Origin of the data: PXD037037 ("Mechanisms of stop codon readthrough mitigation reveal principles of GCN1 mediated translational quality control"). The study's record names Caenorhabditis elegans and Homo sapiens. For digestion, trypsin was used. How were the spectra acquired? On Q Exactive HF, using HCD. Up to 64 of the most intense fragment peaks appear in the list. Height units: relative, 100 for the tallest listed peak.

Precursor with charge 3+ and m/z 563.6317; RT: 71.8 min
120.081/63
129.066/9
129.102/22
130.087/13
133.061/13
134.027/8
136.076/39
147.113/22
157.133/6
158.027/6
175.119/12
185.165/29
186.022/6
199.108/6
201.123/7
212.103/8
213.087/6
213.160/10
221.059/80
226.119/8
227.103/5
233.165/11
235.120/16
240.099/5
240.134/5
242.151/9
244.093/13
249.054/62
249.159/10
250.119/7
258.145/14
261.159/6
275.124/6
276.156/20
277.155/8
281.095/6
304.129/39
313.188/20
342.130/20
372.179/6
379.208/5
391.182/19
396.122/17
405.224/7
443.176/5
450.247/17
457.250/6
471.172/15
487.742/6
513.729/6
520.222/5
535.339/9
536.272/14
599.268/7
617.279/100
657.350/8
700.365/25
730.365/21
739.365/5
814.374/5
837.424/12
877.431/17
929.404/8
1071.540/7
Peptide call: VLYLEPHHPEGLER
P(correct): 90%
Modified residues: none
Elemental formula: C77H117N21O22
Monoisotopic mass: 1687.8682 Da
Precursor error: +3.0 ppm
Explained intensity: 15%
Taxon: Caenorhabditis elegans
Order not shown by the fragments: V1-L2, Y3-E5, P9-E13
Peak identities:
136.08 imm Y
175.12 y1
185.17 a2
213.16 b2
487.74 y8(2+)
536.27 y9(2+)
700.37 y6
837.42 y7
1071.54 y9